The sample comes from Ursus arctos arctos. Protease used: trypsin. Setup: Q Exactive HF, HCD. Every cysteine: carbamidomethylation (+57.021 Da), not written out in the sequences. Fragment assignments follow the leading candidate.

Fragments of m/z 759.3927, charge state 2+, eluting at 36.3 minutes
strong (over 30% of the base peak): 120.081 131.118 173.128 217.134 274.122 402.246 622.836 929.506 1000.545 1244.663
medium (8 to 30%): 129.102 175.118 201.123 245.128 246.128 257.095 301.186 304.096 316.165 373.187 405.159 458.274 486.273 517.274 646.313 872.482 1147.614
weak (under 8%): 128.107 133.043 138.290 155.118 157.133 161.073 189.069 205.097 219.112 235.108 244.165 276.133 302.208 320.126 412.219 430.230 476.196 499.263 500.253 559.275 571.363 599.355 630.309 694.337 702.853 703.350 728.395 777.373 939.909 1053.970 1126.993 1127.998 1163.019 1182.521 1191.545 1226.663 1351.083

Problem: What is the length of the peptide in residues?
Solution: It has 14 residues.

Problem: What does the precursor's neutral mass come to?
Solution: 1516.771 Da = 2 × (m/z − 1.00728).

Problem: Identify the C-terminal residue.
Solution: Residue: arginine (R).

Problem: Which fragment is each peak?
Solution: y1 +R = 175.12; y4 +GAV = 402.25; y5 +N[+0.9840] = 517.27; y9 = 929.51; y10 +A = 1000.55; y11 +F = 1147.61; y12 +P = 1244.66; y12^2 = 622.84; y13^2 +C = 702.85; b2 +IC = 274.12; y5-NH3 = 500.25; y12-H2O = 1226.66; y13-NH3^2 = 694.34; a2 = 246.13; internal PF-CO = 217.13; internal FA = 219.11; internal PF = 245.13; internal FAG = 276.13; internal PFA = 316.17; internal PFAG = 373.19; internal CPF = 405.16; internal CPFA = 476.20; internal PFAGI = 486.27; internal PFAGIL = 599.36; Imm-F = 120.08; Imm-C(cam) = 133.04; y13^2+i = 703.35

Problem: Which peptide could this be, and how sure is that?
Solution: ICPFAGILEN[+0.9840]GAVR 0.99

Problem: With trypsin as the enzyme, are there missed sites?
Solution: No.

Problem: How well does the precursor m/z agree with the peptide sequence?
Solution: Theory gives m/z 759.3927; the error is then 0.0 ppm.